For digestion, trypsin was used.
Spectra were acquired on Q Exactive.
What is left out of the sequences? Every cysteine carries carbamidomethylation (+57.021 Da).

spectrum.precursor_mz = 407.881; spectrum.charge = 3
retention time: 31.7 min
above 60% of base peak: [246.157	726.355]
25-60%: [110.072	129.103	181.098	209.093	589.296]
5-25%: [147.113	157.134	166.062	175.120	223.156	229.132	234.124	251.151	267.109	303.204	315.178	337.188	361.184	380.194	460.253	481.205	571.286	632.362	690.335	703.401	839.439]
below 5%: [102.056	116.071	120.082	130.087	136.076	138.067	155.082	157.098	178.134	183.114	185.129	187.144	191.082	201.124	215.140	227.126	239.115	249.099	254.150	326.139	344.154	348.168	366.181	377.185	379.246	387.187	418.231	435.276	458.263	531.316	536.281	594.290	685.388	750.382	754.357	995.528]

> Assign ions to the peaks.
102.056 is a1+; 110.072 is immonium H; 129.103 is int GV-CO; 155.082 is int PG; 157.098 is int GV; 175.120 is y1+; 181.098 is y3++; 209.093 is b2-H2O+; 223.156 is int LH-CO; 229.132 is y2-NH3+; 239.115 is int HE-CO; 246.157 is y2+; 249.099 is int HE-H2O; 251.151 is int LH; 254.150 is int PGV; 267.109 is int HE; 344.154 is y3-NH3+; 348.168 is int HEV-H2O; 361.184 is y3+; 366.181 is int HEV; 380.194 is int LHE; 460.253 is y4+; 481.205 is int HEVD; 571.286 is y5-H2O+; 589.296 is y5+; 726.355 is y6+; 839.439 is y7+; 995.528 is y9+

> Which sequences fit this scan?
EPGVLHEVDAR
Confidence: near certain
Also possible: none

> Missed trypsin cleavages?
Missed cleavages: none.